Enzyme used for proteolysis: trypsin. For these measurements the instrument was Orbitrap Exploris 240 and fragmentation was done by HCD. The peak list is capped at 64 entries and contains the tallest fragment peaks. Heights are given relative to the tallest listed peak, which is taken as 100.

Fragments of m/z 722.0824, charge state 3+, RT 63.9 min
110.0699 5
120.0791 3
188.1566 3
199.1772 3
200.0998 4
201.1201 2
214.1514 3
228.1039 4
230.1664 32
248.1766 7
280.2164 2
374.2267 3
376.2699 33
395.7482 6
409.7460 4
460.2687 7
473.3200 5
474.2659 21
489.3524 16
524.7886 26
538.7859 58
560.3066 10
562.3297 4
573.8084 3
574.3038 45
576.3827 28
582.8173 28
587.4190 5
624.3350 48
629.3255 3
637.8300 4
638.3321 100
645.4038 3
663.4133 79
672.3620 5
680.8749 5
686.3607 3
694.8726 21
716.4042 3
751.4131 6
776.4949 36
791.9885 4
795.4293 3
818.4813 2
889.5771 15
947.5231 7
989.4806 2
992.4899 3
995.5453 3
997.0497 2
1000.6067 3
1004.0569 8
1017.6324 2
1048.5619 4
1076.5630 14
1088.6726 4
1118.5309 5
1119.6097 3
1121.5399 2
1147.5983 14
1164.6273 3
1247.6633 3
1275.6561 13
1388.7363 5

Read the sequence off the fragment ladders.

The uncharged mass of the precursor at m/z 722.0824 (3+) is 2163.225 Da.

From the C-terminus, the y series, with water plus one proton (19.018) as its origin:
y1 376.2699: +357.2521 = K(+229.16)
y2 489.3524: +113.0825 = L/I
y3 576.3827: +87.0303 = S
y4 663.4133: +87.0306 = S
y5 776.4949: +113.0816 = L/I
y6 889.5771: +113.0822 = L/I
y7 1017.6324: +128.0553 = Q
y8 1088.6726: +71.0402 = A
Spacing between the final y ion and MH+: 1075.56 = residues not identified by this step

In the b series, reading runs from the N-terminus and begins at a proton (1.007):
b1 587.4190: +586.4117 = K(+229.16) with the terminal +229.16
b3 818.4813: +231.0623 = a mass that would fit A + C(+57.02)
b4 947.5231: +129.0418 = E
b5 1076.5630: +129.0399 = E
b6 1147.5983: +71.0353 = A
b7 1275.6561: +128.0578 = Q
b8 1388.7363: +113.0802 = L/I

So far the sequence reads [+229.1629]-K[+229.1629]<gap 231.0623>EEAQLLSSLK[+229.1629], with masses in place of the unread parts. L is written for L/I.

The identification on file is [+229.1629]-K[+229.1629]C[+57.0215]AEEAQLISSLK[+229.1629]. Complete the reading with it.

- C[+57.0215]A: calculated 231.068, observed 231.0623
The peptide's calculated mass is 2163.254 Da.

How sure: firm, 99%
Matched peaks: y1 = 376.2699; y2 = 489.3524; y3 = 576.3827; y4 = 663.4133; y5 = 776.4949; y6 = 889.5771; y7 = 1017.6324; y8 = 1088.6726; b1 = 587.4190; b2^2+ = 374.2267; b3 = 818.4813; b3^2+ = 409.7460; b4 = 947.5231; b4^2+ = 474.2659; b5 = 1076.5630; b5^2+ = 538.7859; b6 = 1147.5983; b6^2+ = 574.3038; b7 = 1275.6561; b7^2+ = 638.3321; b8 = 1388.7363; b8^2+ = 694.8726; b9^2+ = 751.4131; y4-H2O = 645.4038; y7-NH3 = 1000.6067; b7-H2O^2+ = 629.3255; b8-NH3^2+ = 686.3607; a6 = 1119.6097; a7 = 1247.6633; precursor-NH3^3+ = 716.4042; int(AQ) = 200.0998; int(IS) = 201.1201; intact tag = 230.1664